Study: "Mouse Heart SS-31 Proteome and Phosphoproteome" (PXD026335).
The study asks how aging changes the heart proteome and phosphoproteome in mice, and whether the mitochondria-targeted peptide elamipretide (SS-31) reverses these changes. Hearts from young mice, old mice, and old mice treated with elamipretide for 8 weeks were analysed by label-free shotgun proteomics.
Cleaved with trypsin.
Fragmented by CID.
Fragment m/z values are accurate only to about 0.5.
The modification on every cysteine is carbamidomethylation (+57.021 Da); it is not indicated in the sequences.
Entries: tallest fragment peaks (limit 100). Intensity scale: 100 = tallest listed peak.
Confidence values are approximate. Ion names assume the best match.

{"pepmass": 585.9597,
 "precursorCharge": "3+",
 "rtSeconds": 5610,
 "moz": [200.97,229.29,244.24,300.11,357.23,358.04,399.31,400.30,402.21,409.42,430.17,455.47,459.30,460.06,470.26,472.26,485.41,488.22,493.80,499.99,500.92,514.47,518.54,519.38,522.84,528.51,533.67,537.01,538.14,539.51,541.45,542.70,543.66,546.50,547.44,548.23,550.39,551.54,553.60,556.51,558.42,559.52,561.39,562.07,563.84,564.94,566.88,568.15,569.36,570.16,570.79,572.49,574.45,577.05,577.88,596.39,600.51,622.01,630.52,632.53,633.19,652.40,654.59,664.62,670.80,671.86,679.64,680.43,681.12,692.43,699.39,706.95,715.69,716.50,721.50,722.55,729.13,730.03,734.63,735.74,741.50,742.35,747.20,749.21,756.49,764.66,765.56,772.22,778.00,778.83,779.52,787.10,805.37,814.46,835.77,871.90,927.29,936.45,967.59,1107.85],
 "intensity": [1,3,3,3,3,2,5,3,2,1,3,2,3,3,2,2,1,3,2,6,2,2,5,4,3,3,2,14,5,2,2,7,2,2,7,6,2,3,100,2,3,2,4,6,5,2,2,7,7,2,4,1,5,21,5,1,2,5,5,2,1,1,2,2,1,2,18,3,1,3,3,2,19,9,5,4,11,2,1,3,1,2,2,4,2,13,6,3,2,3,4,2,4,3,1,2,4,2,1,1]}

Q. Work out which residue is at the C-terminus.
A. Lysine, i.e. K.

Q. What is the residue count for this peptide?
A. Peptide length = 16 residues.

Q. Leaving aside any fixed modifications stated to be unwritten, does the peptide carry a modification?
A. Yes, it is modified: phosphorylation on S8.

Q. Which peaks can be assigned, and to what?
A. b3 = 300.11, b4 = 399.31, y4 = 430.17, y8++ = 459.30, parent-H3PO4+++ = 553.60, y5 = 558.42, y11++ = 622.01, y12++ = 679.64, y14-H3PO4++ = 715.69, y6 = 721.50, y13++ = 729.13, y14++ = 764.66

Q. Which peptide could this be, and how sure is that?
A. DLAVDSAS[Phospho]PVYQAVIK 0.98

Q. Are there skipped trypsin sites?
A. No missed sites.

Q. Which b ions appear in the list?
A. b3 and b4.

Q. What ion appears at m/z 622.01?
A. m/z 622.01 is due to y11++, that is, the last 11 residues (SASPVYQAVIK), charge 2+.

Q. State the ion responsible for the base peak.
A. Ion parent-H3PO4+++ is the peak at m/z 553.60: the whole peptide after loss of phosphoric acid.